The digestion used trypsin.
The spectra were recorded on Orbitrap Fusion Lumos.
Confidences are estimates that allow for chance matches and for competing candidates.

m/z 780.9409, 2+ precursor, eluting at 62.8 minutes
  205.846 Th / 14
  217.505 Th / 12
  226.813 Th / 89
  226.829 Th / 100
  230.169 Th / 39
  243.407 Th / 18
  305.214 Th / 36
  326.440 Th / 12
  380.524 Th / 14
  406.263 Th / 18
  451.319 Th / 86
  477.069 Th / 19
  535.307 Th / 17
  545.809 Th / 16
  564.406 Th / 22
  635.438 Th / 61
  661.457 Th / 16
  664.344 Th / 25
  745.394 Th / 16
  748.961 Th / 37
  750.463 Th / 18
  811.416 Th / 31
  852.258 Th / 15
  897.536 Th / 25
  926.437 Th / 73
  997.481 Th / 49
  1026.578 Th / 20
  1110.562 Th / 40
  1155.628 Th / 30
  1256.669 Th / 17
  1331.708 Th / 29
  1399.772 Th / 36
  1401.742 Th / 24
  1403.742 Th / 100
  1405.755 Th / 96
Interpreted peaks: 451.32 is y1 | 564.41 is y2 | 635.44 is y3 | 750.46 is y4 | 897.54 is y5 | 1026.58 is y6 | 1155.63 is y7 | 406.26 is b1 | 535.31 is b2 | 664.34 is b3 | 811.42 is b4 | 926.44 is b5 | 997.48 is b6 | 1110.56 is b7 | 305.21 is whole tag
Possible identities:
#1 [TMTpro]-TEEFDAIK[TMTpro], confident, 99%
PTMs: a TMTpro tag on the N-terminus and a TMTpro tag on K8 | Matched intensity: 43% | Cleavages seen: 7 of 7 | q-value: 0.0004 | Measured neutral mass: 1559.867 Da | Residues the ladder does not order: none